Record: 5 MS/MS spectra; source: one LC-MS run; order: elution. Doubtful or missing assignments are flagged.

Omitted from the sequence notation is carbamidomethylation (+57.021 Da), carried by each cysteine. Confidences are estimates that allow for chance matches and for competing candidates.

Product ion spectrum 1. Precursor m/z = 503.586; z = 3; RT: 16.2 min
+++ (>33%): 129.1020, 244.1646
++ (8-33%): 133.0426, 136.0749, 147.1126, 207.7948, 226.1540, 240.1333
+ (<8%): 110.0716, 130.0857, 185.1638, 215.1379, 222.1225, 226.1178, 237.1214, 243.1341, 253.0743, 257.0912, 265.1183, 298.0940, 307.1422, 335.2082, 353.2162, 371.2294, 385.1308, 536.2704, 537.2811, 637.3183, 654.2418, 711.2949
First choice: EKIEEDKTYEPK - 0.90
Molecular formula: C66H105N15O25
Intensity explained: 74%
Cleavages seen: 5 of 11
Identified fragments: y1-H2O at 129.1020; y1-NH3 at 130.0857; immonium Y at 136.0749; y1 at 147.1126; y2-H2O at 226.1540; b2-H2O at 240.1333; y2 at 244.1646; b3-H2O at 353.2162; b3 at 371.2294; y4 at 536.2704; y5 at 637.3183

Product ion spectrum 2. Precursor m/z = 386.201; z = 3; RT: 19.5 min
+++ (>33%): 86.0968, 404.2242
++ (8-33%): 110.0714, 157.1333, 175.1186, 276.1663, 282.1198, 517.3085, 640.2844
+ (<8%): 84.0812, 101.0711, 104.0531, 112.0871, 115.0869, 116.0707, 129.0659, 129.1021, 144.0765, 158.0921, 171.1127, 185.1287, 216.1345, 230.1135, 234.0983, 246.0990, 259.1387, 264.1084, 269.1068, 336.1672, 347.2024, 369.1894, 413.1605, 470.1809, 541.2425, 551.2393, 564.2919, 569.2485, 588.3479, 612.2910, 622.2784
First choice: no reliable match

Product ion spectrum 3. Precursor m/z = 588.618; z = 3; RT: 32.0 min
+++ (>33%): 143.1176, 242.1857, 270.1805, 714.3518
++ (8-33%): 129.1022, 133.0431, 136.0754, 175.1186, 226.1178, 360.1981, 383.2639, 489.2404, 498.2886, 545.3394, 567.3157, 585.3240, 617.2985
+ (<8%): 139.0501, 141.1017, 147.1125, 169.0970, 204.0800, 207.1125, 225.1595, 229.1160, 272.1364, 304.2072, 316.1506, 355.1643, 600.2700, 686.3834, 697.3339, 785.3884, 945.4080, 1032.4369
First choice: not identified

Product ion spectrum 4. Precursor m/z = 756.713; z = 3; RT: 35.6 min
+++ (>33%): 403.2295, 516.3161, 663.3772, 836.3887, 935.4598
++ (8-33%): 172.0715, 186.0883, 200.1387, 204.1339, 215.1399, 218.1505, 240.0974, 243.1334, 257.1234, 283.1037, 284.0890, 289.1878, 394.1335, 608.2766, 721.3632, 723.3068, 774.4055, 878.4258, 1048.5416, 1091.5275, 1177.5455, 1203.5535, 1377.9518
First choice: unassigned

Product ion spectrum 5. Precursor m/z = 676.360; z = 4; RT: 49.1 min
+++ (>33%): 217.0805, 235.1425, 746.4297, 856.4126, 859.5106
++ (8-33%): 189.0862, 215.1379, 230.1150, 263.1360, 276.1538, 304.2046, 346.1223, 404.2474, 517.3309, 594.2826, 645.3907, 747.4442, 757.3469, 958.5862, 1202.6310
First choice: YVDLHEVISELTSEEVITQIKEK - 0.90
Molecular formula: C120H196N28O42
Intensity explained: 85%
Cleavages seen: 10 of 22
Identified fragments: internal-TS at 189.0862; internal-LT at 215.1379; internal-SE at 217.0805; a2 at 235.1425; b2 at 263.1360; y2 at 276.1538; internal-SEE at 346.1223; y3 at 404.2474; y4 at 517.3309; y5 at 645.3907; y6 at 746.4297; b6 at 757.3469; b7 at 856.4126; y7 at 859.5106; y8 at 958.5862

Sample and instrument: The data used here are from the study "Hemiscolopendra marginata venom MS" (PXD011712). The origin of the sample is Hemiscolopendra marginata. Proteomic characterisation of whole venom from two individual centipedes (Hemiscolopendra marginata). Each venom was trypsin-digested, spiked with E. coli protein standards and run in technical triplicate for label-free quantification. Digestion protease: trypsin. Data were collected on Q Exactive.